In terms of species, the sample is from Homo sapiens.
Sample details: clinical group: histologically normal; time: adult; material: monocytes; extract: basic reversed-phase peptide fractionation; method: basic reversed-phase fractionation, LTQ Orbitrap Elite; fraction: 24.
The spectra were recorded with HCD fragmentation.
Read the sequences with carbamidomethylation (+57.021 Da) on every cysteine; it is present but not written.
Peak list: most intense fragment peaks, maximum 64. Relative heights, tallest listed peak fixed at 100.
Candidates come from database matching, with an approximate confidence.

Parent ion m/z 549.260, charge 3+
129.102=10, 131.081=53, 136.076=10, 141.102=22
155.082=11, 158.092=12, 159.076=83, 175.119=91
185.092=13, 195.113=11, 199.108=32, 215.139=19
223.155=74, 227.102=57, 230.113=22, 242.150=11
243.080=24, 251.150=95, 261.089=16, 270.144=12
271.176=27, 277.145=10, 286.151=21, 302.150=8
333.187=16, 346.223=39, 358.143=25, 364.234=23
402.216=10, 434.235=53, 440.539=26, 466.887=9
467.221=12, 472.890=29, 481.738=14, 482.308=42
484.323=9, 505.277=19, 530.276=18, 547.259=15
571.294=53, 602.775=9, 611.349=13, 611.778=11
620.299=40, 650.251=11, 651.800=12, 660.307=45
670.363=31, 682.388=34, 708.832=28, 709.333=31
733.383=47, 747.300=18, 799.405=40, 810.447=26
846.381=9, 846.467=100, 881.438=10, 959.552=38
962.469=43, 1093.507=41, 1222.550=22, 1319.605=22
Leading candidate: SAAPPEMYEVHTASR
Est. probability: 99%
Close rivals: none
Modifications: none
Molecular formula: C70H108N20O24S
Intensity explained: 55%
Cleavages seen: 12 of 14
Source protein: Rho guanine nucleotide exchange factor 2 (ARHGEF2, Q92974)
Residues: 542-556
Organism: Homo sapiens
Neutral mass: 1644.758 Da
Order taken from the database: S1-A2, A13-S14
Assigned peaks:
131.081 a2
136.076 imm(Y)
158.092 y1-NH3
159.076 b2
175.119 y1
195.113 int(PP)
199.108 int(PE-CO)
227.102 int(PE)
230.113 b3
243.080 int(EM-H2O)
261.089 int(EM)
277.145 y5-H2O++
286.151 y5++
333.187 y3
358.143 int(PEM)
434.235 y4
467.221 int(EVHT)
472.890 y12+++
481.738 y8++
547.259 y9++
571.294 y5
602.775 y10-H2O++
611.778 y10++
650.251 int(PEMYE)
660.307 y11++
670.363 y6
708.832 y12++
709.333 y12++ isotope
747.300 int(PPEMYE)
799.405 y7
962.469 y8
1093.507 y9
1222.550 y10
1319.605 y11